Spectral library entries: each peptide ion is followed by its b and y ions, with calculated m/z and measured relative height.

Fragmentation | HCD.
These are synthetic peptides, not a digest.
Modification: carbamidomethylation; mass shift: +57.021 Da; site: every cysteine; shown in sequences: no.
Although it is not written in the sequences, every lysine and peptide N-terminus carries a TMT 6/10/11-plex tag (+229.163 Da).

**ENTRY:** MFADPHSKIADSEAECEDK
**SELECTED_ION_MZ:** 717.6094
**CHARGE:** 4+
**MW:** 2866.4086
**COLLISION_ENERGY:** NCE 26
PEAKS
361.211, 800 b1
376.276, 3000 y1
390.692, 300 y4 2+
464.731, 100 b6 2+
491.303, 2200 y2
495.948, 100 b9 3+
508.279, 500 b2
579.316, 500 b3
620.345, 1600 y3
629.994, 300 b13 3+
653.673, 200 b14 3+
686.876, 200 b8 2+
693.014, 200 y14 3+
694.343, 10000 b4
696.687, 400 b15 3+
725.365, 1000 y15 3+
743.418, 200 b9 2+
780.376, 2100 y4
791.396, 300 b5
836.450, 500 b11 2+
909.419, 900 y5
926.972, 200 y12 2+
928.455, 100 b6
944.487, 600 b13 2+
970.488, 700 y13 2+
980.006, 300 b14 2+
1044.527, 400 b15 2+
1196.530, 400 y8
1311.557, 200 y9
1382.594, 200 y10

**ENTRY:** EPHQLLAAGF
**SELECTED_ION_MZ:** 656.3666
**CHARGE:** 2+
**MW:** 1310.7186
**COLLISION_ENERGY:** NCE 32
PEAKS
166.086, 326 y1
223.108, 543 y2
294.145, 217 y3
359.213, 979 b1
365.182, 109 y4
417.737, 10000 b5 2+
474.279, 5109 b6 2+
509.798, 3370 b7 2+
545.316, 870 b8 2+
573.827, 435 b9 2+
593.324, 2500 b3
721.383, 1087 b4
834.467, 979 b5
947.551, 652 b6
1018.588, 326 b7

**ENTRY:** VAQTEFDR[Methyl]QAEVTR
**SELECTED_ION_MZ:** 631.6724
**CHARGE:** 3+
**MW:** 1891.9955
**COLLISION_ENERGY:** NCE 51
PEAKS
175.119, 10000 y1
276.167, 1700 y2
329.239, 7100 b1
375.235, 2400 y3
400.276, 6401 b2
437.249, 600 y7 2+
504.278, 1000 y4
528.334, 3999 b3
568.296, 200 y9 2+
575.315, 1700 y5
595.822, 200 b8 2+
629.382, 1400 b4
659.851, 100 b9 2+
703.373, 1200 y6
758.425, 1200 b5
759.891, 200 b11 2+
905.493, 100 b6
1020.520, 400 b7